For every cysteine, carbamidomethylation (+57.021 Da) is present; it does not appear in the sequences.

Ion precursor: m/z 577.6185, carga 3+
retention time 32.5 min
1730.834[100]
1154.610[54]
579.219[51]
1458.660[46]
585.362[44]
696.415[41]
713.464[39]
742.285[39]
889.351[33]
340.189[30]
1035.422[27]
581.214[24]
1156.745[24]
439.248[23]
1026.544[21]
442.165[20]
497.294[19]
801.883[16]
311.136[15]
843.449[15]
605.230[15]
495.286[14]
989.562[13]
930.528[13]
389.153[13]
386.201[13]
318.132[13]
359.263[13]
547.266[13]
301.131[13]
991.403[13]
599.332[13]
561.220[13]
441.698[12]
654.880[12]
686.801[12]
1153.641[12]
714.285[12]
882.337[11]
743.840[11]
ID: HYYDYFEKPELVK
Probability correct: 99%
Modifications: none; Molecular formula: C84H115N17O23; Calculated monoisotopic mass: 1729.8352 Da; Explained intensity: 45%; Bond coverage: 7 of 12; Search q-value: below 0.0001; Neutral mass: 1729.834 Da; Stretches of unproven order: H1-Y2, Y3-D4, P9-E10, L11-K13
Peak annotations:
359.263	y3
585.362	y5
713.464	y6
989.562	y8
495.286	y8^2
301.131	b2
579.219	b4
742.285	b5
889.351	b6
686.801	b10^2
561.220	b4-H2O
714.285	a5
1730.834	precursor
340.189	internal-PEL

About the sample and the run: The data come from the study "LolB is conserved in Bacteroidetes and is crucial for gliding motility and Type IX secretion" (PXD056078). The material is from Flavobacterium johnsoniae. enzyme=trypsin. Instrument | timsTOF Pro.